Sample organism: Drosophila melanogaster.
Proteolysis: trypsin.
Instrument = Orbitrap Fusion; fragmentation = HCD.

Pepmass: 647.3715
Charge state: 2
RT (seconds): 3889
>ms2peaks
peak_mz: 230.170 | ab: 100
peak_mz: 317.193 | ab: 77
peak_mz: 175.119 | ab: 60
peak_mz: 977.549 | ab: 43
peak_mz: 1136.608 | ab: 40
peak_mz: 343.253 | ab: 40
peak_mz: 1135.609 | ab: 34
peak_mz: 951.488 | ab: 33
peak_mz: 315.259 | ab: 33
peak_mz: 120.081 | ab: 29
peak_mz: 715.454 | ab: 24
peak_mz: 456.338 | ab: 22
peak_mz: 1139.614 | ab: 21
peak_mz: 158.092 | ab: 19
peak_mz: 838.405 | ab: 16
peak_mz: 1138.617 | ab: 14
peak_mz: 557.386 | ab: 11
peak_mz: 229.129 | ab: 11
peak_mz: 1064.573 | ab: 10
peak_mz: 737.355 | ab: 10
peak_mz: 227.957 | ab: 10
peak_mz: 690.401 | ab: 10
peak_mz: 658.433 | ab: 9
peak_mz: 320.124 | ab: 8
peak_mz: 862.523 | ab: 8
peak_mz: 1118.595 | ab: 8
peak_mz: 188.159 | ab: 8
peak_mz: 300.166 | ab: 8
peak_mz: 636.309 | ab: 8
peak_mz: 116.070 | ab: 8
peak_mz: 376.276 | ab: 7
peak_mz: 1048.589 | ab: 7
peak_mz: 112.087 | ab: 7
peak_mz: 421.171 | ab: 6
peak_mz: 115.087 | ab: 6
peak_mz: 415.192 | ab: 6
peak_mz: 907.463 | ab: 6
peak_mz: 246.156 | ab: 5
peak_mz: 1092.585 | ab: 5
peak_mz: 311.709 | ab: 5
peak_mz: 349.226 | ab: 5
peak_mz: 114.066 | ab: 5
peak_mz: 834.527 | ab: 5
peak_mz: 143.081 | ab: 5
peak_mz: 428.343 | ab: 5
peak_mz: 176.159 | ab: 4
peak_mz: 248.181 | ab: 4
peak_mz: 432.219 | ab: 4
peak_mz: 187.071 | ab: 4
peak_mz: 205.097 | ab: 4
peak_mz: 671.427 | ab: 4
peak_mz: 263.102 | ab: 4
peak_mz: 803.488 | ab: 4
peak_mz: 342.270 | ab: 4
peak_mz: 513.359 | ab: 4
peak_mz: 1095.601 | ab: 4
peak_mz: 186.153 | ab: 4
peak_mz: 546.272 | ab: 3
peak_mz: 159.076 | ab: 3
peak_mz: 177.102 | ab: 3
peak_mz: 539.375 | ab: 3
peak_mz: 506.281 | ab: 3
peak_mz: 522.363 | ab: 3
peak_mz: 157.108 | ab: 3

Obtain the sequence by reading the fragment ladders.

Neutral precursor mass: 1292.728 Da, from m/z 647.3715 at charge 2+.

y ions read from the C-terminal end; the starting point is water plus a proton (19.018):
y1 175.119: +156.101 = R
y2 246.156: +71.037 = A
y3 317.193: +71.037 = A
y4 432.219: +115.026 = D
y6 636.309: +204.090 = a gap consistent with F + G
y7 737.355: +101.046 = T
y8 838.405: +101.050 = T
y9 951.488: +113.083 = L/I
Remainder from the last y ion to MH+: 342.25 = L/I with the terminal +229.16

From the N-terminus, the b series, with one proton (1.007) as its origin:
b1 343.253: +342.246 = L/I with the terminal +229.16
b2 456.338: +113.085 = L/I
b3 557.386: +101.048 = T
b4 658.433: +101.047 = T
b5 715.454: +57.021 = G
b6 862.523: +147.069 = F
b7 977.549: +115.026 = D
b8 1048.589: +71.040 = A
Beyond the last b ion, up to the whole peptide (MH+, less water): 227.14 = a gap consistent with A + R, or L/I + N, or Q + V

Peptide matched to the spectrum: (+229.16)-ILTTGFDAAR, computed mass 1292.729 Da. These steps cannot tell L from I.

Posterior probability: 99%
Peak annotations: 175.119 -> y1+, 246.156 -> y2+, 317.193 -> y3+, 432.219 -> y4+, 636.309 -> y6+, 737.355 -> y7+, 838.405 -> y8+, 951.488 -> y9+, 343.253 -> b1+, 456.338 -> b2+, 557.386 -> b3+, 658.433 -> b4+, 715.454 -> b5+, 862.523 -> b6+, 977.549 -> b7+, 1048.589 -> b8+, 157.108 -> y1-H2O+, 158.092 -> y1-NH3+, 229.129 -> y2-NH3+, 300.166 -> y3-NH3+, 415.192 -> y4-NH3+, 539.375 -> b3-H2O+, 315.259 -> a1+, 428.343 -> a2+, 834.527 -> a6+, 115.087 -> internal AA-CO, 143.081 -> internal AA, 159.076 -> internal TG, 177.102 -> internal GF-CO, 187.071 -> internal DA, 205.097 -> internal GF, 263.102 -> internal FD, 320.124 -> internal GFD, 421.171 -> internal TGFD, 112.087 -> imm R-NH3, 120.081 -> imm F, 230.170 -> tag ion